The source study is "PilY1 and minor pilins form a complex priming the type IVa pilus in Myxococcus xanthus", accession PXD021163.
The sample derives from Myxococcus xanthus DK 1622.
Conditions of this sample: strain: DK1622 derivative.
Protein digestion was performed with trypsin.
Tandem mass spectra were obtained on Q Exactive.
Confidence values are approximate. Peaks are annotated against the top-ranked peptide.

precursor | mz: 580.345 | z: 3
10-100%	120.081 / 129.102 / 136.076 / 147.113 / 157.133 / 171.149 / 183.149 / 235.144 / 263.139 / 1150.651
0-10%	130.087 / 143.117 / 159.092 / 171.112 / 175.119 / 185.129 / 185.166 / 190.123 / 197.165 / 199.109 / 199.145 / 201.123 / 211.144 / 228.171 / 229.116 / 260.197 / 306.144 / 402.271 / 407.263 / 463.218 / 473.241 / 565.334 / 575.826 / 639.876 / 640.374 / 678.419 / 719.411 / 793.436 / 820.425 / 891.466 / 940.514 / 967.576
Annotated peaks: 147.113 [y1 +K], 260.197 [y2 +I], 402.271 [y4 +AA], 565.334 [y5 +Y], 678.419 [y6 +L], 940.514 [y8 +FD], 1150.651 [y10 +PI], 575.826 [y10^2], 639.876 [y11^2 +K], 263.139 [b2 +YV], 129.102 [y1-H2O], 130.087 [y1-NH3], 235.144 [a2], 157.133 [AI-CO internal], 171.149 [VV-CO internal], 183.149 [PI-CO internal], 185.129 [AI internal], 199.145 [VV internal], 201.123 [DL-CO internal], 211.144 [PI internal], 228.171 [VK internal], 229.116 [DL internal], 306.144 [YAA internal], 463.218 [DLYA internal], 473.241 [PIFD internal], 120.081 [imm F], 136.076 [imm Y], 640.374 [y11^2 M+1]
Peptide: YVVVKPIFDLYAAIK
Certainty: near certain, 99%
Mods: none
Chemical formula: C87H135N17O20
Intensity explained: 92%
Bond coverage: 9 of 14
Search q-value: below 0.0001
Taxon: Myxococcus xanthus
Observed mass: 1738.013 Da